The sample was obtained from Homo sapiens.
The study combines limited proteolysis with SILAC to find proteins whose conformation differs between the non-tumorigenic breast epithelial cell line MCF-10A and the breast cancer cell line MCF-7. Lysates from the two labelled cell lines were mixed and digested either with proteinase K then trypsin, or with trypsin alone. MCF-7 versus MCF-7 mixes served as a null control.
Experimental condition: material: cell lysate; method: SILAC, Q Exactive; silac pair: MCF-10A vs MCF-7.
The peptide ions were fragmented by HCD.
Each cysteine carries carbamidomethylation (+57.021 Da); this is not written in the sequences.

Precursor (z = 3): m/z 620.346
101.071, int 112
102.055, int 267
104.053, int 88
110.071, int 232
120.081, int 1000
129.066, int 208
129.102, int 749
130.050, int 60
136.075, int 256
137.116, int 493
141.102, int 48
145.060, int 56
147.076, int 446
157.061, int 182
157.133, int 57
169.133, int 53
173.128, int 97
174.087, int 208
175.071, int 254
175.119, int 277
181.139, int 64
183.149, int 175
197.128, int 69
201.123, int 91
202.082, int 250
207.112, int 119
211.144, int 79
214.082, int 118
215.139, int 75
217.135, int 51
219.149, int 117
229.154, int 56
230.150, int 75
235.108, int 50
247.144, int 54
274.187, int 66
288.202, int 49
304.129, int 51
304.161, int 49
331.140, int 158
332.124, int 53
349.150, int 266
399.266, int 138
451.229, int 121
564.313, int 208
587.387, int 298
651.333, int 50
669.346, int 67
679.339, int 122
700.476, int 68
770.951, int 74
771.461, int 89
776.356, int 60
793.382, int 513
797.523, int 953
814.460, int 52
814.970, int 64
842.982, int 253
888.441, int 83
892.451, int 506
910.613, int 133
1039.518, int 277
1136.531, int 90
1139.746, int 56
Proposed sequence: SSGSGSQETKIPISLVLR
P(correct): 99%
Mods: none | Monoisotopic mass: 1858.0160 Da | Intensity explained: 34% | Backbone bonds with an ion: 9 of 17 | Protein: Serine/threonine-protein kinase OSR1 (OXSR1, O95747) | Location: 422-439 | Order not fixed by the main ion series: G3-S4, G5-E8, T9-K10, S14-V16
Marked peaks: 101.071 -> Imm-Q | 102.055 -> Imm-E | 147.076 -> a2 | 157.061 -> b2-H2O | 175.071 -> b2 | 175.119 -> y1 | 202.082 -> int(GSG) | 214.082 -> b3-H2O | 288.202 -> y2 | 399.266 -> y7++ | 587.387 -> y5 | 700.476 -> y6 | 770.951 -> y14++ | 797.523 -> y7 | 842.982 -> y16++ | 910.613 -> y8 | 1139.746 -> y10